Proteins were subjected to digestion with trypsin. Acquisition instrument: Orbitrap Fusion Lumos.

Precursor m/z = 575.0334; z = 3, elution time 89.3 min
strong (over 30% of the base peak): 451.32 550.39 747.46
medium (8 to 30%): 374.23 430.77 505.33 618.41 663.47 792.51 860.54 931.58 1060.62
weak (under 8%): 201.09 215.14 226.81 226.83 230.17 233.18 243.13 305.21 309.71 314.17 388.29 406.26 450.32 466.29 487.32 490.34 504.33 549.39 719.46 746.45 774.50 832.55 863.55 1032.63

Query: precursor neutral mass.
1722.078 Da, obtained as 3 × (m/z − 1.00728).

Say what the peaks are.
201.09 (int AE); 215.14 (int LE-28); 243.13 (int LE); 305.21 (cleaved tag); 314.17 (int EIA); 406.26 (b1); 451.32 (y1); 487.32 (b2-18); 505.33 (b2); 550.39 (y2); 618.41 (b3); 663.47 (y3); 719.46 (a4); 747.46 (b4); 774.50 (y4-18); 792.51 (y4); 832.55 (a5); 860.54 (b5); 863.55 (y5); 931.58 (b6); 1032.63 (a7); 1060.62 (b7)

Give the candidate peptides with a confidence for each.
(tmtpro)-TVLEIAELVK(tmtpro) (prob. 99%)